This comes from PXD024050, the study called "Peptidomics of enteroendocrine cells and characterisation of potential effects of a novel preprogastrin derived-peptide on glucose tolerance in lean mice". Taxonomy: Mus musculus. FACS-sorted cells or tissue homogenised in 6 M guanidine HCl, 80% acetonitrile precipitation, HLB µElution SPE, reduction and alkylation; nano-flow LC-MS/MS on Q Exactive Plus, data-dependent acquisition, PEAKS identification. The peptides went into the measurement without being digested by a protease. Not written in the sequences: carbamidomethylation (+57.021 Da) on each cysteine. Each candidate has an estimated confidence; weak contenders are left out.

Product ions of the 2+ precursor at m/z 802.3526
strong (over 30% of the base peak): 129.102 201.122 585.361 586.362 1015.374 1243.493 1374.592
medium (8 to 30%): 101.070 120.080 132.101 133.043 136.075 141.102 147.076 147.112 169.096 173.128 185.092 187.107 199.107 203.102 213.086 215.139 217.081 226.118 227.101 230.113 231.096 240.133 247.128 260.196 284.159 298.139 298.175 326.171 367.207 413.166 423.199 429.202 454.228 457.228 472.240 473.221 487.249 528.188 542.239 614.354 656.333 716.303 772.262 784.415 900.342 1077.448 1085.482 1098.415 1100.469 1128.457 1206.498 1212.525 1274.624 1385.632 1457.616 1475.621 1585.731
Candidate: GATPAEDDEDKDIDL
Conf.: 90%
Modifications: none | Chemical formula: C65H102N16O31 | Error: +0.6 ppm | Intensity explained: 20% | Backbone bonds with an ion: 6 of 14 | Measured neutral mass: 1602.691 Da | Order not fixed by the main ion series: G1-A2, P4-A5, D7-I13
Explained peaks:
- y1, 132.10
- y2, 247.13
- y9, 1077.45
- y10, 1206.50
- y12, 1374.59
- y13, 1475.62
- b3, 230.11
- y4-H2O, 457.23
- y13-H2O, 1457.62
- a2, 101.07